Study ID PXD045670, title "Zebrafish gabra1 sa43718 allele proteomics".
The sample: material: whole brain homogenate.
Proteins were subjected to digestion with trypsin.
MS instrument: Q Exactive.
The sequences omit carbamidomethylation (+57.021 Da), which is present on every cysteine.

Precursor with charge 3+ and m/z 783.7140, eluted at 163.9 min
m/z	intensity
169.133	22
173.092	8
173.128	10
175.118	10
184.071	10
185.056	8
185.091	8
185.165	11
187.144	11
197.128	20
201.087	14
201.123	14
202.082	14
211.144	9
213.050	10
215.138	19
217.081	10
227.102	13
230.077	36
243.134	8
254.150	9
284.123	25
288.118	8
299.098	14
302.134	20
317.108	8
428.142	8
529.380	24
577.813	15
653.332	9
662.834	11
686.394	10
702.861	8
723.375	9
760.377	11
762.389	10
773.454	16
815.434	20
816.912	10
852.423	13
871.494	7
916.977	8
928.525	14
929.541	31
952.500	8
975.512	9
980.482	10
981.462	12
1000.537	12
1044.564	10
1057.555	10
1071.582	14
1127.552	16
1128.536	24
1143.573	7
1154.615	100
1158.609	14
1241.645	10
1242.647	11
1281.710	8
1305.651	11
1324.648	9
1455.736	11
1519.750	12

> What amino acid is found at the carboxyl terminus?
The residue is lysine (K).

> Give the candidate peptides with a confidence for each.
NDSEASLIDVM[Oxidation]NDGVEDLRLK
Confidence in the match: 0.99

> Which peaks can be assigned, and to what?
230.077 [b2]; 929.541 [y8]; 529.380 [y4]; 773.454 [y6]; 1158.609 [y10]; 299.098 [b3-H2O]; 202.082 [a2]; 1519.750 [y13]; 760.377 [y13++]; 1455.736 [y13-CH4SO]; 1305.651 [y11]; 1242.647 [y11-CH4SO isotope]; 213.050 [b2-NH3]; 1241.645 [y11-CH4SO]; 816.912 [y14++]; 1044.564 [y9]; 653.332 [y11++]; 916.977 [y16++]; 702.861 [y12++]; 317.108 [b3]; 952.500 [y17++]; 288.118 [internal SEA]; 428.142 [b4-H2O]

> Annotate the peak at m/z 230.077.
m/z 230.077 corresponds to b2, i.e. the first 2 residues (ND), charge 1+.

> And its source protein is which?
Glutathione S-transferase (gstp1.2, Q9DDU5), residues 83 to 103.